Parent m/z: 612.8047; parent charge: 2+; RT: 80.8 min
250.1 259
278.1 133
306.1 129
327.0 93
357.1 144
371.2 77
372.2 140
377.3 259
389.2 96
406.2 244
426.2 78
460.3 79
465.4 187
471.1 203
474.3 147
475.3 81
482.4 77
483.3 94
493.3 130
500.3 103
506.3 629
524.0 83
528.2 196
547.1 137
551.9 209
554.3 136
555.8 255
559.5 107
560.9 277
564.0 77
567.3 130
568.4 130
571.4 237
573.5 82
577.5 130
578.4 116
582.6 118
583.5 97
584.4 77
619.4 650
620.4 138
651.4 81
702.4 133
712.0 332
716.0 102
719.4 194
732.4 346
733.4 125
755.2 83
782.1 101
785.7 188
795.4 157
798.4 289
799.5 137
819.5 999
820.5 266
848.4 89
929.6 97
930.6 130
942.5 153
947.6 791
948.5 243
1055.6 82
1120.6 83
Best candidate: NYQSLLEASLS (0.90)
Modified residues: none
Elemental formula: C53H85N13O20
Mass error: -7.0 ppm
Share of listed intensity explained: 51%
Bond coverage: 7 of 10
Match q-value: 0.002
Protein's organism: Mesomycoplasma hyopneumoniae
Observed mass: 1223.595 Da
Termini: one end was not made by the enzyme
Order not fixed by the main ion series: N1-Y2, S9-S11
Peak annotations:
250.1 259 a2
278.1 133 b2
306.1 129 y3
327.0 93 ?
357.1 144 ?
371.2 77 ?
372.2 140 ?
377.3 259 y4
389.2 96 b3-NH3
406.2 244 b3
426.2 78 ?
460.3 79 ?
465.4 187 ?
471.1 203 ?
474.3 147 ?
475.3 81 ?
482.4 77 ?
483.3 94 ?
493.3 130 b4
500.3 103 ?
506.3 629 y5
524.0 83 ?
528.2 196 ?
547.1 137 ?
551.9 209 ?
554.3 136 ?
555.8 255 ?
559.5 107 ?
560.9 277 ?
564.0 77 ?
567.3 130 ?
568.4 130 ?
571.4 237 ?
573.5 82 ?
577.5 130 ?
578.4 116 ?
582.6 118 ?
583.5 97 ?
584.4 77 ?
619.4 650 y6
620.4 138 y6 13C
651.4 81 ?
702.4 133 b6-NH3
712.0 332 ?
716.0 102 ?
719.4 194 b6
732.4 346 y7
733.4 125 y7 13C
755.2 83 ?
782.1 101 ?
785.7 188 ?
795.4 157 ?
798.4 289 ?
799.5 137 ?
819.5 999 y8
820.5 266 y8 13C
848.4 89 b7
929.6 97 y9-H2O
930.6 130 y9-NH3
942.5 153 ?
947.6 791 y9
948.5 243 y9 13C
1055.6 82 ?
1120.6 83 ?

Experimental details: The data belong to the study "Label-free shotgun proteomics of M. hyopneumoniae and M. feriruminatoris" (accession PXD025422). Organisms in this study: Mesomycoplasma hyopneumoniae 232 and Mycoplasma feriruminatoris. Sample details: strain: 232; material: cells; medium: Hayflick medium without glucose with 0.5% sodium pyruvate; time: 48 h growth. Digestion protease: trypsin. MS/MS on LTQ Orbitrap Velos, fragmentation by CID. Fragment m/z values are accurate only to about 0.5.